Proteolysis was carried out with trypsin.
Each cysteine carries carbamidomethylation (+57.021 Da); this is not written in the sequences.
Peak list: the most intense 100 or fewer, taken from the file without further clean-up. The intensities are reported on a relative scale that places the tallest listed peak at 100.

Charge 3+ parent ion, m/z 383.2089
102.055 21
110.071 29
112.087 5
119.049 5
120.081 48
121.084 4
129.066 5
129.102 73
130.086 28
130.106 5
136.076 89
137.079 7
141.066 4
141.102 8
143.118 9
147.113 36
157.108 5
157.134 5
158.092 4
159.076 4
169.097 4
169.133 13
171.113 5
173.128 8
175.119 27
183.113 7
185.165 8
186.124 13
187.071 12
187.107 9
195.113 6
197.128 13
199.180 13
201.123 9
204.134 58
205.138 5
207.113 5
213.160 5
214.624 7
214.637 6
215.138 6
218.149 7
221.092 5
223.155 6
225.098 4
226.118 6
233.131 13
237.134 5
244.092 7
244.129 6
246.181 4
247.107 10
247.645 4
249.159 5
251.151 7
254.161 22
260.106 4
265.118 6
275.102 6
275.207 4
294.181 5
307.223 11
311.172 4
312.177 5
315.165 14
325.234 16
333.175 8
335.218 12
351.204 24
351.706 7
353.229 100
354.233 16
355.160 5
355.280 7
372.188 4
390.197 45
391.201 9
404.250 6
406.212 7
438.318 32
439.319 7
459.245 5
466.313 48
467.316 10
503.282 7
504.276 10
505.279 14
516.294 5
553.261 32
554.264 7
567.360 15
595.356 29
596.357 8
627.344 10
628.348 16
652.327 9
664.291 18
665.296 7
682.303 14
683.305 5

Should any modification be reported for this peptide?
Negative.

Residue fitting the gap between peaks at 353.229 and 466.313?
The spacing comes out at 113.084. That corresponds to leucine or isoleucine (L/I), residue mass 113.084.

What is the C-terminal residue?
That is lysine (K).

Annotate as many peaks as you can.
147.113: y_1 +K
204.134: y_2 +G
333.175: y_3 +E
390.197: y_4 +G
553.261: y_5 +Y
682.303: y_6 +E
254.161: b_2 +RP
353.229: b_3 +V
466.313: b_4 +I
595.356: b_5 +E
129.102: y_1-H2O
130.086: y_1-NH3
186.124: y_2-H2O
187.107: y_2-NH3
315.165: y_3-H2O
372.188: y_4-H2O
664.291: y_6-H2O
237.134: b_2-NH3
335.218: b_3-H2O
325.234: a_3
438.318: a_4
567.360: a_5
159.076: int(GE-CO)
169.133: int(PV-CO)
185.165: int(VI-CO)
187.071: int(GE)
197.128: int(PV)
213.160: int(VI)
221.092: int(YG)
244.092: int(GEG)
102.055: E immonium
112.087: R-NH3 immonium
136.076: Y immonium
130.106: y_1-H2O isotope
137.079: Y immonium isotope
205.138: y_2 isotope
354.233: b_3 isotope
391.201: y_4 isotope
439.319: a_4 isotope
467.316: b_4 isotope
554.264: y_5 isotope
596.357: b_5 isotope
665.296: y_6-H2O isotope
683.305: y_6 isotope

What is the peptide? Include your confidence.
  RPVIEYGEGK - very high

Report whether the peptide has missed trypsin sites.
There are none.